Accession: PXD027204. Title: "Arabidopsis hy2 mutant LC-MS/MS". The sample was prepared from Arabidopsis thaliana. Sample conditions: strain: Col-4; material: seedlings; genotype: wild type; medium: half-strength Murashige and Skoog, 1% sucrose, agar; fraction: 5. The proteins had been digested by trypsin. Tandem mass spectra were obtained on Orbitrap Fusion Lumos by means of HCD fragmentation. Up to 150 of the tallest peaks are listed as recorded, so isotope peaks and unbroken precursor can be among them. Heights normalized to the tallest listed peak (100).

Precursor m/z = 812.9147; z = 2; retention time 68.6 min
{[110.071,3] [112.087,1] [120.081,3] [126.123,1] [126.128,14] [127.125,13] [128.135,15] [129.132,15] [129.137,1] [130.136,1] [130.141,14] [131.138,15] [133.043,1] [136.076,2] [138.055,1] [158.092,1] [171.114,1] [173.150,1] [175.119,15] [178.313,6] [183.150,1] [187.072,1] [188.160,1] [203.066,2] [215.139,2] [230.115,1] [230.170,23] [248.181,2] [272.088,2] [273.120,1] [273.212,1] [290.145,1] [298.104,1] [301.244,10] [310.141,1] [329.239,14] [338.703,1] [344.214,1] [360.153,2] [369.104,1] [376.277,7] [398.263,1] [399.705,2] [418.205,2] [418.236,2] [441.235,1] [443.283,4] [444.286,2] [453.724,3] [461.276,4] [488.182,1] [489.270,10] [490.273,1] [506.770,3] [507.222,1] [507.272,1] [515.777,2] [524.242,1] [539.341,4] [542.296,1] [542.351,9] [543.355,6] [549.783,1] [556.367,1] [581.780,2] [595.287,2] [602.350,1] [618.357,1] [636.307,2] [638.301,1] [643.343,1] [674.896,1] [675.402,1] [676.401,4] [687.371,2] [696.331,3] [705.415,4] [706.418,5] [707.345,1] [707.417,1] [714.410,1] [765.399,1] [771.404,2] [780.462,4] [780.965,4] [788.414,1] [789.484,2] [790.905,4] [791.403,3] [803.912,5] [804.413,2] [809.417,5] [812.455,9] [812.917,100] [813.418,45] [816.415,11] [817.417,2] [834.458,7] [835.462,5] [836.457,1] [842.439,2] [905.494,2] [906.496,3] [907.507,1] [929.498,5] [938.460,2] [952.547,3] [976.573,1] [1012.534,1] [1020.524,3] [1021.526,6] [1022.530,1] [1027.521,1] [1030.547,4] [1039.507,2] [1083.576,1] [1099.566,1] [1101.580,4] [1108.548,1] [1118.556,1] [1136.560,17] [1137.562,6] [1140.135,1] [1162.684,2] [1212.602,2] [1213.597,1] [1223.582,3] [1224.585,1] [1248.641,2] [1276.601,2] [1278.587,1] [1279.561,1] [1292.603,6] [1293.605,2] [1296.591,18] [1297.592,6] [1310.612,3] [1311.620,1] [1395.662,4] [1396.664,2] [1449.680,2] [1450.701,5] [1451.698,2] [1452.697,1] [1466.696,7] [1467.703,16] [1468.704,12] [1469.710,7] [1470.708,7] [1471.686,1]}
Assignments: 175.119 (y1 +R); 290.145 (y2 +D); 524.242 (y4 +FS); 595.287 (y5 +A); 696.331 (y6 +T); 809.417 (y7 +I); 938.460 (y8 +E); 1039.507 (y9 +T); 1136.560 (y10 +P); 1296.591 (y11 +C[+57.0215]); 329.239 (b1 +[+229.1629]-V); 489.270 (b2 +C[+57.0215]); 687.371 (b4 +PT); 816.415 (b5 +E); 929.498 (b6 +I); 1030.547 (b7 +T); 1101.580 (b8 +A); 1248.641 (b9 +F); 1450.701 (b11 +SD); 158.092 (y1-17); 273.120 (y2-17); 360.153 (y3-17); 507.222 (y4-17); 1118.556 (y10-18); 1278.587 (y11-18); 1279.561 (y11-17); 1012.534 (b7-18); 1083.576 (b8-18); 301.244 (a1); 461.276 (a2); 788.414 (a5); 803.912 (prec-18^2); 812.917 (prec^2); 203.066 (internal SD); 215.139 (internal IT); 441.235 (internal PTEI); 488.182 (internal C[+57.0215]PTE); 112.087 (Imm-R-17); 120.081 (Imm-F); 133.043 (Imm-C(cam)); 230.170 (tag ion); 126.123 (tag reporter); 126.128 (tag reporter); 127.125 (tag reporter); 128.135 (tag reporter); 129.132 (tag reporter); 129.137 (tag reporter); 130.136 (tag reporter); 130.141 (tag reporter); 131.138 (tag reporter); 490.273 (b2 isotope); 804.413 (prec-18^2 isotope); 813.418 (prec^2 isotope); 817.417 (b5 isotope); 1137.562 (y10 isotope); 1297.592 (y11 isotope); 1451.698 (b11 isotope); 1452.697 (b11 2nd isotope)
Ranked matches:
1) [+229.1629]-VC[+57.0215]PTEITAFSDR (secure)
Monoisotopic mass: 1623.8129 Da
Intensity explained: 63%
Cleavages seen: 11 of 11
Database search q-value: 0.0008
Observed mass: 1623.815 Da
Order taken from the database: none